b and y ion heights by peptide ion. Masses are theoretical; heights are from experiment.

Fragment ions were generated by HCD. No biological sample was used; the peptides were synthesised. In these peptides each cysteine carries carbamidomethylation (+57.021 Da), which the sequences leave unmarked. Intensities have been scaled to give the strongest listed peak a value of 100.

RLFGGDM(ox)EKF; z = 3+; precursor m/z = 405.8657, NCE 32
166.086	30	y1
237.645	3	b4^2+
270.192	100	b2
285.633	3	y4^2+
294.181	35	y2
343.147	3	y5^2+
417.261	47	b3
423.224	9	y3
474.282	49	b4
531.304	36	b5
570.259	18	y4
646.331	46	b6
685.286	4	y5
742.308	4	y6
799.329	7	y7

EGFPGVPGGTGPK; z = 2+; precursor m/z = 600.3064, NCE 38
147.113	3	y1
187.071	11	b2
244.166	5	y2
301.187	11	y3
307.169	4	y7^2+
402.235	4	y4
433.740	5	y10^2+
459.256	4	y5
516.278	7	y6
613.330	100	y7
712.399	6	y8
769.420	12	y9
866.473	22	y10

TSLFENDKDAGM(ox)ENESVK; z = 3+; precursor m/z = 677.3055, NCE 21
147.113	3	y1
189.087	23	b2
302.171	12	b3
333.213	2	y3
426.692	2	y7^2+
449.239	7	b4
455.203	5	y8^2+
490.721	2	y9^2+
525.741	2	b9^2+
561.259	3	b10^2+
576.299	3	y5
578.282	2	b5
612.282	3	y11^2+
663.288	3	b12^2+
669.796	4	y12^2+
705.341	5	y6
726.817	21	y13^2+
727.809	7	b13^2+
791.339	54	y14^2+
849.352	1	b15^2+
852.377	2	y7
864.873	100	y15^2+
909.398	5	y8
921.415	57	y16^2+
964.931	8	y17^2+
980.435	1	y9
1050.474	1	b9
1121.511	2	b10

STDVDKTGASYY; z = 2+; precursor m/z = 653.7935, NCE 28
182.081	100	y1
189.087	55	b2
304.114	75	b3
345.145	60	y2
403.182	18	b4
432.177	7	y3
438.209	2	b9^2+
481.725	4	b10^2+
503.214	1	y4
518.209	12	b5
610.278	2	y11^2+
646.304	6	b6
661.283	8	y6
747.352	10	b7
789.378	18	y7
804.373	8	b8
875.411	25	b9
904.405	73	y8
962.443	59	b10
1003.473	27	y9
1118.500	63	y10
1125.506	23	b11

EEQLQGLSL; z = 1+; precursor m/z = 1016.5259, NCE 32
219.134	13	y2
259.092	20	b2
387.151	100	b3
500.235	26	b4
517.298	12	y5
685.315	29	b6
798.399	13	b7

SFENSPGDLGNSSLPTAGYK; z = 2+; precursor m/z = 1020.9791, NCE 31
147.113	6	y1
235.108	23	b2
310.176	5	y2
364.150	10	b3
367.198	20	y3
438.235	14	y4
478.193	5	b4
539.282	5	y5
565.225	15	b5
636.335	100	y6
719.299	1	b7
738.870	30	y15^2+
749.419	13	y7
782.386	5	y16^2+
834.326	1	b8
836.451	10	y8
923.483	14	y9
947.411	3	b9
1004.432	2	b10
1037.526	8	y10
1094.548	30	y11
1207.632	13	y12
1322.659	4	y13
1379.680	7	y14
1476.733	34	y15
1563.765	4	y16

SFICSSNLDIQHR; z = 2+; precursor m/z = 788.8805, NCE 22
175.119	17	y1
235.108	28	b2
312.178	24	y2
348.192	20	b3
440.236	30	y3
508.222	13	b4
553.320	26	y4
615.288	74	y10^2+
668.347	30	y5
671.830	100	y11^2+
701.825	12	b12^2+
745.364	5	y12^2+
781.432	16	y6
895.474	16	y7
909.413	14	b8
982.506	34	y8
1024.440	20	b9
1069.538	45	y9
1137.525	7	b10
1229.569	58	y10
1265.583	5	b11
1342.653	6	y11
1402.642	15	b12

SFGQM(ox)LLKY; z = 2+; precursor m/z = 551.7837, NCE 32
182.081	30	y1
235.108	45	b2
292.129	7	b3
310.176	92	y2
406.223	1	y6^2+
420.188	5	b4
423.260	18	y3
434.733	1	y7^2+
461.247	1	b8^2+
508.268	7	y8^2+
536.344	11	y4
567.223	8	b5
680.307	8	b6
683.380	22	y5
793.391	6	b7
811.438	8	y6
868.460	100	y7
1015.528	2	y8

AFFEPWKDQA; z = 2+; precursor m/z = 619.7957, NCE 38
218.114	5	y2
219.113	100	b2
333.140	4	y3
366.181	19	b3
372.687	23	y6^2+
461.235	56	y4
495.224	2	b4
647.315	21	y5
744.367	67	y6
873.410	3	y7
1020.479	1	y8
1021.478	3	b8